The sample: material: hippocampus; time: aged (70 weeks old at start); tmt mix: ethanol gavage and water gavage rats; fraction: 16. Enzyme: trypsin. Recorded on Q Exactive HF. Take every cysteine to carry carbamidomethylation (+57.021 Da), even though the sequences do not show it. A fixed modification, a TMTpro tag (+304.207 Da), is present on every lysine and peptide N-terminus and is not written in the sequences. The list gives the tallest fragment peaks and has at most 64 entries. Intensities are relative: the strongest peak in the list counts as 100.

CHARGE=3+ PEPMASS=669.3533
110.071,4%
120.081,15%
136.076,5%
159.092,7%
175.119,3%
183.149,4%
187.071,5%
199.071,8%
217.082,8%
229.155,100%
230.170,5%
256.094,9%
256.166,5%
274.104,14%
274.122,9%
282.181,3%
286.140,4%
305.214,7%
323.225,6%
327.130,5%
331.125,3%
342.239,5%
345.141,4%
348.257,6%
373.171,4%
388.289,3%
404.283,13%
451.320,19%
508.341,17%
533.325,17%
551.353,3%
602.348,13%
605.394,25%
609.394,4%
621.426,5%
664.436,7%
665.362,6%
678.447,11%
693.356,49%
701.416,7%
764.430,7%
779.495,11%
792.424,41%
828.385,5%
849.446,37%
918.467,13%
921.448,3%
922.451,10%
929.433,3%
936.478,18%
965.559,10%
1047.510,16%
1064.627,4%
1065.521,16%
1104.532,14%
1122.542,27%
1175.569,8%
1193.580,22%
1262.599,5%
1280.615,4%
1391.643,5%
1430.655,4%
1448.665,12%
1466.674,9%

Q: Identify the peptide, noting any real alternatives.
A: VECVGSEGASEGVVLPL
Probability correct: 99%

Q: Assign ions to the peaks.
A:
187.071	int EG
199.071	int SE-H2O
217.082	int SE
229.155	y2
256.094	int GSE-H2O
256.166	int GVV
274.104	int GSE
286.140	int EGV
305.214	tag ion
331.125	int GSEG
342.239	y3
345.141	int SEGA
373.171	int VGSE
404.283	b1
533.325	b2
665.362	a3
693.356	b3
764.430	a4
792.424	b4
849.446	b5
918.467	b6-H2O
936.478	b6
1047.510	b7-H2O
1065.521	b7
1104.532	b8-H2O
1122.542	b8
1175.569	b9-H2O
1193.580	b9
1262.599	b10-H2O
1280.615	b10
1391.643	b11-H2O
1448.665	b12-H2O
1466.674	b12

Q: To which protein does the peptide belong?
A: Intercellular adhesion molecule 5 (Icam5, D4A435), residues 605 to 621.